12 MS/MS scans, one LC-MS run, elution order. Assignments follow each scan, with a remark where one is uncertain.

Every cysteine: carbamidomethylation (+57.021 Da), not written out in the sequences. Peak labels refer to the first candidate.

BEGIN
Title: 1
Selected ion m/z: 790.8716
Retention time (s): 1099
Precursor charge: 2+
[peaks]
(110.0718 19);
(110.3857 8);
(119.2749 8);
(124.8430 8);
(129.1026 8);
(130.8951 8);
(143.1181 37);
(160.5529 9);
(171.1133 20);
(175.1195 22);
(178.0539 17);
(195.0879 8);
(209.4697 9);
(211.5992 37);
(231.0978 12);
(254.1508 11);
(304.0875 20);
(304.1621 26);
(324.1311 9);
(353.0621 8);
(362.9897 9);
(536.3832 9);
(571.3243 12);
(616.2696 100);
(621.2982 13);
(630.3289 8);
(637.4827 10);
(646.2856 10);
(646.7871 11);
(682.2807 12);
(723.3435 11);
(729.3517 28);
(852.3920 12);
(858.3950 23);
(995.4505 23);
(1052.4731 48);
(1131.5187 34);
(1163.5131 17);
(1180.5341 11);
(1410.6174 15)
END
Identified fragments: 175.1195 y1, 304.1621 y2, 616.2696 y5, 729.3517 y6, 858.3950 y7, 995.4505 y8, 1052.4731 y9, 1180.5341 y10, 1410.6174 y12, 171.1133 b2, 723.3435 b7, 852.3920 b8, 1163.5131 y10-NH3, 646.2856 y11-H2O 2+, 646.7871 y11-NH3 2+, 254.1508 b3-H2O, 1131.5187 b11-NH3, 143.1181 a2, 195.0879 internal GH, 231.0978 internal TE, 324.1311 internal GHE, 110.0718 H immonium
Leading candidate: AVTEQGHELS[Dehydrated]NEER
Match confidence: uncertain, 45%
Could also be: AVTEQGHELSNE[Dehydrated]ER [uncertain, 40%]
The peaks do not settle the modification site.
Observed mass: 1579.729 Da

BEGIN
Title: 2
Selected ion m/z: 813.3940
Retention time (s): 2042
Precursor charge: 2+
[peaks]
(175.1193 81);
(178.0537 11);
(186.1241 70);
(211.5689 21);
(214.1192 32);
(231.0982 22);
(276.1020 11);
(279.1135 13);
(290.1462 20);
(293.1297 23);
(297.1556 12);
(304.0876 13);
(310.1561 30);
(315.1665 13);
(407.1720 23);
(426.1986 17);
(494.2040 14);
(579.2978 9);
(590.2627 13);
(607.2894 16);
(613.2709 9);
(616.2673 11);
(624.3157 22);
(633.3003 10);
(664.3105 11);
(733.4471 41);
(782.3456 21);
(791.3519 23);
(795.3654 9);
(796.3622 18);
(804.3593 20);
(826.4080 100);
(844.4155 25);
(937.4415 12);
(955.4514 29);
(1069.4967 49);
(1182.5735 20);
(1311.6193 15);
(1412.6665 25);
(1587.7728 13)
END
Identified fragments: 175.1193 y1, 616.2673 y5, 826.4080 y7, 955.4514 y8, 1069.4967 y9, 1182.5735 y10, 1311.6193 y11, 1412.6665 y12, 214.1192 b2, 315.1665 b3, 937.4415 y8-H2O, 297.1556 b3-H2O, 426.1986 b4-H2O, 186.1241 a2, 231.0982 internal TE
Leading candidate: NVTELNEPLSNE[Dehydrated]ER
Match confidence: outside chance, 30%
Could also be: NVTELNEPLSNEE[Dehydrated]R [outside chance, 30%]; NVTELNEPLS[Dehydrated]NEER [outside chance, 30%]
The peaks do not settle the modification site.
Observed mass: 1624.773 Da

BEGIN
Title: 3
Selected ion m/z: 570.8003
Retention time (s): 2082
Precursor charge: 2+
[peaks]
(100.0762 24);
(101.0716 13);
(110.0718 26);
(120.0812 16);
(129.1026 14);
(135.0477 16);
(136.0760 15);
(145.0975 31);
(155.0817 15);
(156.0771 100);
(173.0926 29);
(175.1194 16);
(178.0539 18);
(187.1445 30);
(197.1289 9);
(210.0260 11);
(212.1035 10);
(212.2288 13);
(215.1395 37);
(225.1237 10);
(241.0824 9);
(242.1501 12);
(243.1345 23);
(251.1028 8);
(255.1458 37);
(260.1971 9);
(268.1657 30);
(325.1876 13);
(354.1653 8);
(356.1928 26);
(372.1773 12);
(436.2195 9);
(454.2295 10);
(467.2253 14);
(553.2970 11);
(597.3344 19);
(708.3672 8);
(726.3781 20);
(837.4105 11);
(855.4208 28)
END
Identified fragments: 156.0771 y1, 255.1458 y2, 356.1928 y3, 597.3344 y5, 726.3781 y6, 855.4208 y7, 173.0926 b2, 467.2253 y4-NH3, 708.3672 y6-H2O, 837.4105 y7-H2O, 155.0817 b2-H2O, 268.1657 b3-H2O, 145.0975 a2, 187.1445 internal TL-CO, 197.1289 internal TL-H2O, 215.1395 internal TL, 225.1237 internal LE-H2O, 242.1501 internal LQ, 243.1345 internal LE, 354.1653 internal LEE-H2O, 372.1773 internal LEE, 101.0716 Q immonium, 110.0718 H immonium
Leading candidate: ATLEELQTVH
Match confidence: secure, 99%
Could also be: none close
Monoisotopic mass: 1139.5823 Da
Matched intensity: 71%
Cleavages seen: 7 of 9
Observed mass: 1139.586 Da

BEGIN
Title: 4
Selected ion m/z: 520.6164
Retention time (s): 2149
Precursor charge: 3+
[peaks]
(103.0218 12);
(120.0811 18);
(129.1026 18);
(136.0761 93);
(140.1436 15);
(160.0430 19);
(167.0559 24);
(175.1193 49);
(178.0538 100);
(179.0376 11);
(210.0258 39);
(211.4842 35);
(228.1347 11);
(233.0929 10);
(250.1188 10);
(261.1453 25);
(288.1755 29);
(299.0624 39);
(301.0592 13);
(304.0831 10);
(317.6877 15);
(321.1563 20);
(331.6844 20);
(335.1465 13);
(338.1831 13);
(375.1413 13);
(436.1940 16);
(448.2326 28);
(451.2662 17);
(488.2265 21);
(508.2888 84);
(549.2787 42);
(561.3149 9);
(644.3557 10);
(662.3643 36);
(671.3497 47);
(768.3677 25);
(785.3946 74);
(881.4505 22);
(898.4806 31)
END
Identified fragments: 175.1193 y1, 671.3497 y6, 898.4806 y8, 549.2787 b5, 662.3643 b6, 331.6844 b6 2+, 881.4505 y8-NH3, 644.3557 b6-H2O, 120.0811 F immonium
Leading candidate: ASFRSLNLQAE[Dehydrated]SVR
Match confidence: outside chance, 20%
Could also be: ASFRSLNLQAES[Dehydrated]VR [outside chance, 15%]
The peaks do not settle the modification site.
Observed mass: 1558.827 Da

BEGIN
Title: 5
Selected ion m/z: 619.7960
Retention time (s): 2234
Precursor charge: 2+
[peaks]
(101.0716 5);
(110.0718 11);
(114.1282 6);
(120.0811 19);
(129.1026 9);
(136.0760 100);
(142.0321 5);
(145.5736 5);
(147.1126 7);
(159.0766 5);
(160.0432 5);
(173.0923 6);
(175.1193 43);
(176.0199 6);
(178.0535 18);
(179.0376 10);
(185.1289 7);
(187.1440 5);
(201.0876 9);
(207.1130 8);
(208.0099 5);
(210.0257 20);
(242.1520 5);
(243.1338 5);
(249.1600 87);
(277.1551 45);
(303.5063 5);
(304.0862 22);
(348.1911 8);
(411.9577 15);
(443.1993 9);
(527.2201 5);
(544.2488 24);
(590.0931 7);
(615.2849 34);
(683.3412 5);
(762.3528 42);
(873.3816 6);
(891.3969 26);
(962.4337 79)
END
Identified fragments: 175.1193 y1, 443.1993 y4, 544.2488 y5, 615.2849 y6, 762.3528 y7, 891.3969 y8, 962.4337 y9, 277.1551 b2, 348.1911 b3, 527.2201 y5-NH3, 873.3816 y8-H2O, 249.1600 a2, 159.0766 internal TG, 173.0923 internal AT, 185.1289 internal LA, 201.0876 internal AE, 120.0811 F immonium, 136.0760 Y immonium
Leading candidate: YLAEFATGND[Dehydrated]R
Match confidence: favoured, 80%
Could also be: none close
Observed mass: 1237.577 Da

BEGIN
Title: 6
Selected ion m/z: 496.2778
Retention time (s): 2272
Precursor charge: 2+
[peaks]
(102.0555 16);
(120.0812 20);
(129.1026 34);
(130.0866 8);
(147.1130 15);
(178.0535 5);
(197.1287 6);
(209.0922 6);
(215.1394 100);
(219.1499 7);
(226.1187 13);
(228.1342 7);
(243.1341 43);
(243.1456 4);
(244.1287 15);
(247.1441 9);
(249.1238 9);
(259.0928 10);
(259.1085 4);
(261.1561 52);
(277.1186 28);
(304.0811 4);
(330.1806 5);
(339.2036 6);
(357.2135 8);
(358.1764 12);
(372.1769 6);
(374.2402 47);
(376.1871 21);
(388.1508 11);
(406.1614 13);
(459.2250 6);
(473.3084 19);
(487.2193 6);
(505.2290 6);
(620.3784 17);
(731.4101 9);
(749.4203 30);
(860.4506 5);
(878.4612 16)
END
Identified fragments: 147.1130 y1, 261.1561 y2, 374.2402 y3, 473.3084 y4, 620.3784 y5, 749.4203 y6, 878.4612 y7, 243.1341 b2, 372.1769 b3, 129.1026 y1-H2O, 130.0866 y1-NH3, 243.1456 y2-H2O, 244.1287 y2-NH3, 357.2135 y3-NH3, 860.4506 y7-H2O, 215.1394 a2, 219.1499 internal FV-CO, 228.1342 internal LN, 247.1441 internal FV, 249.1238 internal EF-CO, 259.0928 internal Q[Deamidated]E, 259.1085 internal EF-H2O, 277.1186 internal EF, 358.1764 internal EFV-H2O, 376.1871 internal EFV, 388.1508 internal Q[Deamidated]EF-H2O, 406.1614 internal Q[Deamidated]EF, 505.2290 internal Q[Deamidated]EFV, 102.0555 E immonium, 120.0812 F immonium
Leading candidate: LQ[Deamidated]EFVLNK
Match confidence: secure, 99%
Could also be: none close
Monoisotopic mass: 990.5386 Da
Matched intensity: 90%
Cleavages seen: 7 of 7
Observed mass: 990.541 Da

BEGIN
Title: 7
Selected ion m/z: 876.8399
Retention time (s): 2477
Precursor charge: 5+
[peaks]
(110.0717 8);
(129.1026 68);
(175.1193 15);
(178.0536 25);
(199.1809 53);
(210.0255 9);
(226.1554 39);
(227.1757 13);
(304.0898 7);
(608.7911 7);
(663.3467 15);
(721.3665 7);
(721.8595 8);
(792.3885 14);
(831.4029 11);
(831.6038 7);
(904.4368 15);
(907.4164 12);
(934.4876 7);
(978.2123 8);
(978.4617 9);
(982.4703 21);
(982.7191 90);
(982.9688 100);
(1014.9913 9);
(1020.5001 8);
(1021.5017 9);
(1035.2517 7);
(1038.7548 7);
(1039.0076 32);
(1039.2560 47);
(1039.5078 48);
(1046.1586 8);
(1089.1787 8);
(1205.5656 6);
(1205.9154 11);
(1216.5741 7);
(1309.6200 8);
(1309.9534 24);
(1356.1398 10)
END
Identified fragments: 175.1193 y1, 663.3467 y5, 792.3885 y6, 907.4164 y7, 1020.5001 y8, 934.4876 y15 2+, 1356.1398 y22 2+, 904.4368 y22 3+, 1309.6200 y33 3+, 227.1757 b2, 199.1809 a2, 110.0717 H immonium, 1021.5017 y8 isotope, 1309.9534 y33 3+ isotope
Leading candidate: IIPKPSEPARQPESHPEETEEELREHQALLDEPYLDR isolated at M+2
Match confidence: probable, 85%
Could also be: none close
Monoisotopic mass: 4377.1513 Da
Matched intensity: 26%
Cleavages seen: 9 of 36
Observed mass: 4379.163 Da (M+2 peak)

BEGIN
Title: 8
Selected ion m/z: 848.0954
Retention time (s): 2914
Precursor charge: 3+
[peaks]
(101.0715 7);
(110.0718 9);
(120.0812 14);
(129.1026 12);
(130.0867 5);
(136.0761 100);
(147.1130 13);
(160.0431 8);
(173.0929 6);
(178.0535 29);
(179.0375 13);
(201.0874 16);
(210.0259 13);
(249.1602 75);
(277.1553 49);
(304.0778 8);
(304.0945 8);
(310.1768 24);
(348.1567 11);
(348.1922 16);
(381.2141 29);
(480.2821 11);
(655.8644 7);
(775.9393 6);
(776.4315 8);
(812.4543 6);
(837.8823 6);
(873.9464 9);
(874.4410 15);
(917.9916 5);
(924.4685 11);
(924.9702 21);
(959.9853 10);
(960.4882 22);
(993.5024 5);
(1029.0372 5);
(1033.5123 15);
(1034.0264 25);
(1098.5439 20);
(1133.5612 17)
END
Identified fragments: 147.1130 y1, 310.1768 y2, 381.2141 y3, 480.2821 y4, 776.4315 y7, 873.9464 y16 2+, 924.4685 y17 2+, 959.9853 y18 2+, 1033.5123 y19 2+, 1133.5612 y21 2+, 277.1553 b2, 348.1922 b3, 129.1026 y1-H2O, 130.0867 y1-NH3, 249.1602 a2, 173.0929 internal AT, 201.0874 internal AE, 348.1567 internal AEF, 120.0812 F immonium, 136.0761 Y immonium, 874.4410 y16 2+ isotope, 924.9702 y17 2+ isotope, 960.4882 y18 2+ isotope
Leading candidate: YLAEFATGNDRKEAAENS[Dehydrated]LVAYK
Match confidence: uncertain, 60%
Could also be: YLAEFATGND[Dehydrated]RKEAAENSLVAYK [outside chance, 10%]; YLAEFATGNDRKEAAE[Dehydrated]NSLVAYK [outside chance, 5%]; YLAEFATGNDRKE[Dehydrated]AAENSLVAYK [outside chance, 5%]
The peaks do not settle the modification site.
Observed mass: 2541.264 Da

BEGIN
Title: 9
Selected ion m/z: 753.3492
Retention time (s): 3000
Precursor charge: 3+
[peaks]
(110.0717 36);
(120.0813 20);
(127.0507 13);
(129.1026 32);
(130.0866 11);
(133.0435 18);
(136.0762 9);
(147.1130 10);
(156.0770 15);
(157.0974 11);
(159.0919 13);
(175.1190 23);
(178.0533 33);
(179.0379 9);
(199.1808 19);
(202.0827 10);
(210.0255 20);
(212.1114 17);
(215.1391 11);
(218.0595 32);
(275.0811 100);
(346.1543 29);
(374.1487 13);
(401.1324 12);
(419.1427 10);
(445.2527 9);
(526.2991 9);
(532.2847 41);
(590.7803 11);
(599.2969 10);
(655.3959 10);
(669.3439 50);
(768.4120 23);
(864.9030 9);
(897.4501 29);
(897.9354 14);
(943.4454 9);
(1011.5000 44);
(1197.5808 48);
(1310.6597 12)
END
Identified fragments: 175.1190 y1, 445.2527 y5, 532.2847 y6, 669.3439 y7, 768.4120 y8, 897.4501 y9, 1011.5000 y10, 1197.5808 y11, 599.2969 y11 2+, 1310.6597 y12, 864.9030 y16 2+, 218.0595 b2, 275.0811 b3, 374.1487 b4, 590.7803 y11-NH3 2+, 133.0435 a1, 346.1543 a4, 129.1026 internal GV-CO, 157.0974 internal GV, 215.1391 internal TI, 419.1427 internal DSDT, 110.0717 H immonium, 159.0919 W immonium
Leading candidate: CGGVGVDSDTIWNEVHSAGAAR
Match confidence: secure, 99%
Could also be: none close
Monoisotopic mass: 2257.0182 Da
Matched intensity: 72%
Cleavages seen: 13 of 21
Observed mass: 2257.026 Da

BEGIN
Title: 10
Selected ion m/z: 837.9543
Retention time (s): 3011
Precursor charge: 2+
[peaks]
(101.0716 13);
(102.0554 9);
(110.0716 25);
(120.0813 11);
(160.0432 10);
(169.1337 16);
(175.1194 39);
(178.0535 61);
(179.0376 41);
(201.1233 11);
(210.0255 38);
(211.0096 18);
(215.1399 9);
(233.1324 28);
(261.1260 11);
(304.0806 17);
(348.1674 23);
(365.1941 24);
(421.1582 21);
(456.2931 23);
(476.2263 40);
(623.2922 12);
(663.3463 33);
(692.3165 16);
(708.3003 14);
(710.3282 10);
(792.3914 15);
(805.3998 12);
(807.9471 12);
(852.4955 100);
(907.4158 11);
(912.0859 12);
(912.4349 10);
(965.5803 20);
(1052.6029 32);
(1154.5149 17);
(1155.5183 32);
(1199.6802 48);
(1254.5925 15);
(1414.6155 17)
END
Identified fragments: 175.1194 y1, 456.2931 y4, 852.4955 y8, 965.5803 y9, 1052.6029 y10, 1199.6802 y11, 348.1674 b3, 476.2263 b4, 623.2922 b5, 710.3282 b6, 692.3165 b6-H2O, 805.3998 b7-H2O, 201.1233 internal SL, 101.0716 Q immonium, 102.0554 E immonium, 110.0716 H immonium, 120.0813 F immonium
Leading candidate: LD[Dehydrated]HQFSLPVAEPALR
Match confidence: probable, 85%
Could also be: none close
Monoisotopic mass: 1673.8889 Da
Matched intensity: 48%
Cleavages seen: 7 of 14
Observed mass: 1673.894 Da

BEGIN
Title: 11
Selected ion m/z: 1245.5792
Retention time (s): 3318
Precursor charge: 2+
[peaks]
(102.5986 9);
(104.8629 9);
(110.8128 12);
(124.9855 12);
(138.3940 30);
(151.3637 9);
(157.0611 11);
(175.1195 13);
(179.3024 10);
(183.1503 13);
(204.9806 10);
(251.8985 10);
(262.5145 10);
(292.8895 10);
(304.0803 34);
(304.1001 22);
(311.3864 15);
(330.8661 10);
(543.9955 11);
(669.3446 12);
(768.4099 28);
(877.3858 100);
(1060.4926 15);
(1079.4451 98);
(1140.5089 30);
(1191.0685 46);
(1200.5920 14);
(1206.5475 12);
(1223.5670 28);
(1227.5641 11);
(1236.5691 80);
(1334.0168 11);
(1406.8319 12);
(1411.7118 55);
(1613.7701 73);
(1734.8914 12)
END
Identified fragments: 175.1195 y1, 669.3446 y7, 768.4099 y8, 1411.7118 y13, 1613.7701 y15, 1060.4926 y21 2+, 1140.5089 y22 2+, 877.3858 b9, 1079.4451 b11, 183.1503 a2, 1236.5691 precursor-H2O 2+
Leading candidate: LPCGGVGVDSDTIWNEVHSAGAAR plus a sodium ion in place of a proton (+21.982 Da), site not determined
Match confidence: uncertain, 40%
Could also be: none close
Observed mass: 2489.144 Da

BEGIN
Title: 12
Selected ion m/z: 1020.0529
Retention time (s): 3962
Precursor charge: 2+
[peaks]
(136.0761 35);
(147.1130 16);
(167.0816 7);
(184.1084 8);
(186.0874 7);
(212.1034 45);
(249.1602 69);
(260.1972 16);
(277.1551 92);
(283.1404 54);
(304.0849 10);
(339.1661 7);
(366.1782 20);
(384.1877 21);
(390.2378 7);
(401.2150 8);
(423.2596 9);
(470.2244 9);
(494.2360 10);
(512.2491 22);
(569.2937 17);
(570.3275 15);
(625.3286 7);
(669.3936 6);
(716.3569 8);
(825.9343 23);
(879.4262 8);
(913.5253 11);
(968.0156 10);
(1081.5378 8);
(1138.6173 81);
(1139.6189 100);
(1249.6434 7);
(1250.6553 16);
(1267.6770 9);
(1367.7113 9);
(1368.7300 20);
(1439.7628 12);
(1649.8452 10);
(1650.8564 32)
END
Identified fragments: 147.1130 y1, 260.1972 y2, 423.2596 y3, 570.3275 y4, 669.3936 y5, 1138.6173 y9, 1367.7113 y11, 1649.8452 y14, 277.1551 b2, 390.2378 b3, 1249.6434 y10-NH3, 625.3286 y10-NH3 2+, 249.1602 a2, 184.1084 internal PN-CO, 186.0874 internal NA, 212.1034 internal PN, 283.1404 internal PNA, 384.1877 internal PNAT, 470.2244 internal PESK[Formyl], 512.2491 internal PNATQ, 569.2937 internal PESK[Formyl]V, 716.3569 internal PESK[Formyl]VF, 136.0761 Y immonium, 1139.6189 y9 isotope
Leading candidate: YLIPNATQPESK[Formyl]VFYLK
Match confidence: probable, 85%
Could also be: none close
Monoisotopic mass: 2038.0775 Da
Matched intensity: 76%
Cleavages seen: 9 of 16
Observed mass: 2038.091 Da

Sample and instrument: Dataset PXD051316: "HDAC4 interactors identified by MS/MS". The sample comes from Homo sapiens. Proteolysis: trypsin. The data were collected using HCD fragmentation.